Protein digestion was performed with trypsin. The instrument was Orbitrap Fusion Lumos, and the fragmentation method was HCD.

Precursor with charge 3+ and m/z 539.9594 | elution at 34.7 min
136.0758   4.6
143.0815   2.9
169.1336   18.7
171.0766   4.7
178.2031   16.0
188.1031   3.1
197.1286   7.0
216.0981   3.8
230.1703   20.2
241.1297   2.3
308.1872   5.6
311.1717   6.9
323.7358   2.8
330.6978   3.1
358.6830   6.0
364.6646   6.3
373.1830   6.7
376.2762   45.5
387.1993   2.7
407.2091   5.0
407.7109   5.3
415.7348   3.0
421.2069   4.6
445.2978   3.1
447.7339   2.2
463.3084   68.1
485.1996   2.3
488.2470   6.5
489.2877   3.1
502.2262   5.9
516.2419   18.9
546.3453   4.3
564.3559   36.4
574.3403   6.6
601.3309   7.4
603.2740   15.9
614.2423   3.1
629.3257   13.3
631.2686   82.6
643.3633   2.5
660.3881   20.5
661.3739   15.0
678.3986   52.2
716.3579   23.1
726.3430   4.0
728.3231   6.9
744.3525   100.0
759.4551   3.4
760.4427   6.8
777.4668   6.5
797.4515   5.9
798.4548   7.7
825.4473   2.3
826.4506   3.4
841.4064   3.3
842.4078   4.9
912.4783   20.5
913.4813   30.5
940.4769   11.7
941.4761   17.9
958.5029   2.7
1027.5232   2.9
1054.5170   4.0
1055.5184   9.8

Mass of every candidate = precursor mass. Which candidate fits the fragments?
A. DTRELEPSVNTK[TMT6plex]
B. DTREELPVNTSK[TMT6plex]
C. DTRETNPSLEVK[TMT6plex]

Result: B, DTREELPVNTSK[TMT6plex]. Tally of matched b and y ions: 8 for A, 13 for B and 4 for C.

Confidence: confident
Identified fragments: {"744.35": "b6", "631.27": "b5", "463.31": "y2", "678.40": "y4", "376.28": "y1", "564.36": "y3", "716.36": "a6", "660.39": "y4-H2O", "912.48": "a8", "230.17": "intact tag", "516.24": "internal TREE", "169.13": "internal PV-CO", "603.27": "a5", "661.37": "y4-NH3", "940.48": "b8", "197.13": "internal PV", "311.17": "internal PVN", "760.44": "y5-NH3", "373.18": "b3", "777.47": "y5", "502.23": "b4", "421.21": "b7++", "546.35": "y3-H2O", "726.34": "b6-H2O", "1054.52": "b9", "216.10": "internal NT", "759.46": "y5-H2O", "841.41": "b7", "445.30": "y2-H2O", "330.70": "y4-H2O++", "614.24": "b5-NH3", "188.10": "internal NT-CO", "387.20": "internal TRE", "485.20": "b4-NH3"}